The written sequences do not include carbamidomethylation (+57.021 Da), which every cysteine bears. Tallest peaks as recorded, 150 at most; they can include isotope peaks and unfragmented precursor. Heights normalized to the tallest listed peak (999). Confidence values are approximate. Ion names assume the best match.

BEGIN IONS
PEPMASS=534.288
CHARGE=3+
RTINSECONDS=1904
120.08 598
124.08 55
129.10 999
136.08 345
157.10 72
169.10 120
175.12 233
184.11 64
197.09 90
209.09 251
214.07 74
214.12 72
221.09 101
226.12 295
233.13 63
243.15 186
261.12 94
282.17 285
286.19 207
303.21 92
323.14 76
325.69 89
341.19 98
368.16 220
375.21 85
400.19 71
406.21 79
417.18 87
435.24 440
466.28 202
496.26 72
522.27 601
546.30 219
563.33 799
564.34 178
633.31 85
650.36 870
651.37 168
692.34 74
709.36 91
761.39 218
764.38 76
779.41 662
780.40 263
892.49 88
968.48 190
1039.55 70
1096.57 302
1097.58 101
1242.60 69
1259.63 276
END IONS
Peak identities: 120.08 = F immonium, 129.10 = y1-H2O, 136.08 = Y immonium, 197.09 = b2-NH3, 214.12 = b2, 221.09 = internal YG, 233.13 = internal PY-CO, 243.15 = internal NK, 261.12 = internal PY, 282.17 = y4++, 286.19 = y2-NH3, 303.21 = y2, 325.69 = y5++, 368.16 = internal YGF, 406.21 = internal NKY, 466.28 = y3, 496.26 = internal KYGF, 546.30 = y4-NH3, 563.33 = y4, 564.34 = y4 isotope, 650.36 = y5, 651.37 = y5 isotope, 692.34 = b6-NH3, 709.36 = b6, 761.39 = y6-H2O, 779.41 = y6, 892.49 = y7, 1039.55 = y8, 1096.57 = y9, 1097.58 = y9 isotope, 1242.60 = y10-NH3, 1259.63 = y10
Assignment: VNKYGFIESPYRK
Posterior probability: 0.99
Next best: none
Theoretical neutral mass: 1599.8409 Da
Bonds covered: 10 of 12
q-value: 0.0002
Order taken from the database: V1-N2, R12-K13

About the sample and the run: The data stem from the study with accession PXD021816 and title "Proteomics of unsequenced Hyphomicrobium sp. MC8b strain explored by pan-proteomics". Sample organism: Hyphomicrobium sp. MC8b. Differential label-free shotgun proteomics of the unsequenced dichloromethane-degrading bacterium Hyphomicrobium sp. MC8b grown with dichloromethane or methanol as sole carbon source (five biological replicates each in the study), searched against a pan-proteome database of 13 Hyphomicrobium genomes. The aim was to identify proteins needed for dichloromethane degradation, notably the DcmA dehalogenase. Sample conditions: strain: MC8b; material: cells; medium: mineral minimal medium; time: exponential phase; genome: PRJEB40967. The proteins were cleaved with trypsin. The measurements were made on Q Exactive HF.